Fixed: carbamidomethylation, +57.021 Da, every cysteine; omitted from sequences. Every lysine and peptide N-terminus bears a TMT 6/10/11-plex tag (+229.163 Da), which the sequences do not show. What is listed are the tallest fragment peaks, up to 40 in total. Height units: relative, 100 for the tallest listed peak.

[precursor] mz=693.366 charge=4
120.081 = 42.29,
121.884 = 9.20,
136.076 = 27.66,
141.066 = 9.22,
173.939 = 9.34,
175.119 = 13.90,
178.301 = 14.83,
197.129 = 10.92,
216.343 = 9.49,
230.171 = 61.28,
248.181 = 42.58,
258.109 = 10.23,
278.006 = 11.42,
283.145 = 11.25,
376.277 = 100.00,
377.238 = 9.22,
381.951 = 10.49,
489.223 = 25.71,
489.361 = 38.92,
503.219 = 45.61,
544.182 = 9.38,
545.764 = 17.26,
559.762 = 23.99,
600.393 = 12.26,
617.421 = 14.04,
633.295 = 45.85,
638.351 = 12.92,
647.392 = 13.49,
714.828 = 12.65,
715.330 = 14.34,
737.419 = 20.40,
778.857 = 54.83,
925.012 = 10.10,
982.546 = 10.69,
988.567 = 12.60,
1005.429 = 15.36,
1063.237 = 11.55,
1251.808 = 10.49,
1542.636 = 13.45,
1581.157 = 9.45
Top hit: DECSFHIFYQLLGGAGEQLK
Probability correct: 90%
Not ruled out: none in contention
Modifications: only the fixed ones
Calculated mass: 2769.4202 Da
Bond coverage: 9 of 19
Protein: Myosin-14 (Myh14, Q6URW6)
Protein positions: 301-320
Species: Mus musculus
Annotated peaks:
ion	m/z
imm. F	120.081
imm. Y	136.076
whole tag	230.171
int. EQ	258.109
y1	376.277
y2	489.361
b6 2+	503.219
b7 2+	559.762
y3-NH3	600.393
y3	617.421
b8 2+	633.295
b9 2+	714.828
b9 2+ isotope	715.330
b10 2+	778.857
y8	988.567
b6	1005.429

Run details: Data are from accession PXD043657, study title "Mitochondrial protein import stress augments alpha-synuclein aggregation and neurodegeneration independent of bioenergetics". Sample source (organism): Mus musculus. Sample details: material: spinal cord, Triton X-100 insoluble fraction; extract: 0.5% Triton X-100 insoluble fraction. Proteins were digested with trypsin. Instrument = Orbitrap Fusion Lumos.